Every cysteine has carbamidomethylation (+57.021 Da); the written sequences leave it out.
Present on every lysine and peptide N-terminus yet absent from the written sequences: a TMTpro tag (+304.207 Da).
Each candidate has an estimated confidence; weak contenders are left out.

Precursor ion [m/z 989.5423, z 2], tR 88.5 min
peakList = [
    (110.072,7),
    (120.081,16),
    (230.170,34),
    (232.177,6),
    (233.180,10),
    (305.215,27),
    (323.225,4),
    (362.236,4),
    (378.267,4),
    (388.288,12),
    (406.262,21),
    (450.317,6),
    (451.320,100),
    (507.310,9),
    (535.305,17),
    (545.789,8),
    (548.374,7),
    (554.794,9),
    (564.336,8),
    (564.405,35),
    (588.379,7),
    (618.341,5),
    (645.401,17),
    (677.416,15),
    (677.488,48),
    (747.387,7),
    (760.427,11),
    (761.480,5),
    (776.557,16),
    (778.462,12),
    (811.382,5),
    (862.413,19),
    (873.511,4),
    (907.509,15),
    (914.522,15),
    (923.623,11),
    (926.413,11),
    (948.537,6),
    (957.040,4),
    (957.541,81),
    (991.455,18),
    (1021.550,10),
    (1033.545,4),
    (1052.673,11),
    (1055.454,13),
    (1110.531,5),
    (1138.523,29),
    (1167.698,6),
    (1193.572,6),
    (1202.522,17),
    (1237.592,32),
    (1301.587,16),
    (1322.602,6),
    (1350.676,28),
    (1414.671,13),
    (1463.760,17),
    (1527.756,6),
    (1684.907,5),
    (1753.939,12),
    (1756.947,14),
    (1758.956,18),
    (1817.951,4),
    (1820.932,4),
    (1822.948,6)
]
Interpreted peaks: 451.320 y1 | 564.405 y2 | 677.488 y3 | 776.557 y4 | 923.623 y5 | 1052.673 y6 | 1167.698 y7 | 406.262 b1 | 535.305 b2 | 811.382 b4 | 926.413 b5 | 1055.454 b6 | 1202.522 b7 | 1301.587 b8 | 1414.671 b9 | 1527.756 b10 | 618.341 b3-CH4SO | 747.387 b4-CH4SO | 862.413 b5-CH4SO | 991.455 b6-CH4SO | 1138.523 b7-CH4SO | 1237.592 b8-CH4SO | 1350.676 b9-CH4SO | 1463.760 b10-CH4SO | 378.267 a1 | 507.310 a2 | 957.541 p-CH4SO++ | 120.081 imm(F) | 305.215 cleaved tag
Top hit: TEM(ox)EN(deam)EFVLIK, 99%
Mods: oxidation on M3 and deamidation on N5
Chemical formula: C76[13C]14H146N14[15N]4O28S
Calculated mass: 1977.0626 Da
Mass error: +3.8 ppm
Matched intensity: 66%
Cleavages seen: 9 of 10
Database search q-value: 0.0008
From protein: Keratin, type II cytoskeletal 8 (KRT8, P05787)
Species: Homo sapiens
Measured neutral mass: 1977.070 Da
Order taken from the database: M3-E4

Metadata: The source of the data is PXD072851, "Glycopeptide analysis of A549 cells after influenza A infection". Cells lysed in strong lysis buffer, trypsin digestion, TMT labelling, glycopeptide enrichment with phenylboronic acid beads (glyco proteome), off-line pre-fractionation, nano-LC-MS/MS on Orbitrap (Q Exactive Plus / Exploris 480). Experimental condition: organism: Homo sapiens; influenza A virus; strain: A549; material: cells; fraction: F14. Enzymatic digestion was performed using trypsin. Fragment ions were generated by HCD.